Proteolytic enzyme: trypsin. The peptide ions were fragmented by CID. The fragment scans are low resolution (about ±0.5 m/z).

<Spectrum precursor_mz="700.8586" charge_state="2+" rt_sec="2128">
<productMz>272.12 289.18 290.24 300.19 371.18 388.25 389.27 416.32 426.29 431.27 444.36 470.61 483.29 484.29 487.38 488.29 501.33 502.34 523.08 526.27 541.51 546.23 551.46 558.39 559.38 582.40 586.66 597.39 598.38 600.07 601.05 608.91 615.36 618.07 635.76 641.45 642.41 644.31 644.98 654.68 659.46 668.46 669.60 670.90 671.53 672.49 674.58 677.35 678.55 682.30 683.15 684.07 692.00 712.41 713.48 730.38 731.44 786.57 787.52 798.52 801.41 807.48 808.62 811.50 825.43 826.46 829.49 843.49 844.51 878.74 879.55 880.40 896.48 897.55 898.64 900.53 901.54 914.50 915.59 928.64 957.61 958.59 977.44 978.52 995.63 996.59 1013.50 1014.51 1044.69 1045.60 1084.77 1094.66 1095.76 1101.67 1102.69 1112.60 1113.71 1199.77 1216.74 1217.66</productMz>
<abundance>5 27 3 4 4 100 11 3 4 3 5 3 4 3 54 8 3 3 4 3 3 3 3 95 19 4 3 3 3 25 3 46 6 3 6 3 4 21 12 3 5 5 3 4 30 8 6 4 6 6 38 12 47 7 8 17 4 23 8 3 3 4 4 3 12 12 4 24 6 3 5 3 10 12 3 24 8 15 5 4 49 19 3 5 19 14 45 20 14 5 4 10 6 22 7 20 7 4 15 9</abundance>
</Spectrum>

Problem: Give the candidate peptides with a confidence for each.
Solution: {"IADGSGNDIAVVNR": 0.99}

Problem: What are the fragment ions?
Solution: 289.18 y2, 300.19 b3, 388.25 y3, 389.27 y3 iso1, 416.32 a5, 426.29 b5-H2O, 444.36 b5, 483.29 b6-H2O, 487.38 y4, 488.29 y4 iso1, 501.33 b6, 558.39 y5, 559.38 y5 iso1, 597.39 b7-H2O, 600.07 y12-H2O^2+, 608.91 y12^2+, 615.36 b7, 644.31 y13^2+, 671.53 y6, 672.49 y6 iso1, 692.00 precursor-H2O^2+, 712.41 b8-H2O, 730.38 b8, 731.44 b8 iso1, 786.57 y7, 787.52 y7 iso1, 825.43 b9-H2O, 843.49 b9, 844.51 b9 iso1, 896.48 b10-H2O, 897.55 b10-NH3, 898.64 b10-NH3 iso1, 900.53 y8, 901.54 y8 iso1, 914.50 b10, 915.59 b10 iso1, 957.61 y9, 958.59 y9 iso1, 995.63 b11-H2O, 1013.50 b11, 1014.51 b11 iso1, 1044.69 y10, 1045.60 y10 iso1, 1094.66 b12-H2O, 1101.67 y11, 1102.69 y11 iso1, 1112.60 b12, 1113.71 b12 iso1, 1216.74 y12, 1217.66 y12 iso1

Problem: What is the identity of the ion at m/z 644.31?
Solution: The identity of the m/z 644.31 peak is y13^2+: the last 13 residues (ADGSGNDIAVVNR), charge 2+.

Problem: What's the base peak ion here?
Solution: The signal at m/z 388.25 is annotated y3: the last 3 residues (VNR), charge 1+.

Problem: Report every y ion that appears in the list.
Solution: y2, y3, y4, y5, y6, y7, y8, y9, y10, y11, y12 and y13.

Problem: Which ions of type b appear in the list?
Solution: b3, b5, b6, b7, b8, b9, b10, b11 and b12.